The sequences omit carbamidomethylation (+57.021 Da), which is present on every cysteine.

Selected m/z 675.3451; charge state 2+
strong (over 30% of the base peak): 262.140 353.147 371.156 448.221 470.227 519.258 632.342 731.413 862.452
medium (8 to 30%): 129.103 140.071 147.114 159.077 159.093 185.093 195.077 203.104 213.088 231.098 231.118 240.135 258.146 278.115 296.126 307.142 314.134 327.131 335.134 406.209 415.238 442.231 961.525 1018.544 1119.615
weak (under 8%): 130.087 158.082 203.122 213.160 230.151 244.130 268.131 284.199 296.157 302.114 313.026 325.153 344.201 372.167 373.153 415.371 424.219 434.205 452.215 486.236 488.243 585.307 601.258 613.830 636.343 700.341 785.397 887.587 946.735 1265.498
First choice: ETTGVMVLAWDK
How sure: 0.99
Molecular formula: C60H96N14O19S
Share of listed intensity explained: 66%
Cleavages seen: 10 of 11
Protein match: Pseudouridylate synthase RPUSD4, mitochondrial (RPUSD4, Q96CM3)
Measured neutral mass: 1348.676 Da
Assignments:
- 129.103: y1-H2O
- 130.087: y1-NH3
- 147.114: y1
- 159.077: TG internal
- 159.093: W immonium
- 203.104: a2
- 203.122: VM-CO internal
- 213.088: b2-H2O
- 213.160: VL internal
- 231.098: b2
- 231.118: VM internal
- 240.135: TGV-H2O internal
- 244.130: y2-H2O
- 258.146: TGV internal
- 262.140: y2
- 284.199: VLA internal
- 302.114: WD internal
- 314.134: b3-H2O
- 344.201: MVL internal
- 371.156: b4-H2O
- 373.153: AWD internal
- 415.238: MVLA internal
- 448.221: y3
- 470.227: b5-H2O
- 486.236: LAWD internal
- 488.243: b5
- 519.258: y4
- 632.342: y5
- 700.341: b7-H2O
- 731.413: y6
- 862.452: y7
- 961.525: y8
- 1018.544: y9

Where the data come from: Material from Homo sapiens was analysed. Peptides were generated by digestion with trypsin. The method of fragmentation was HCD.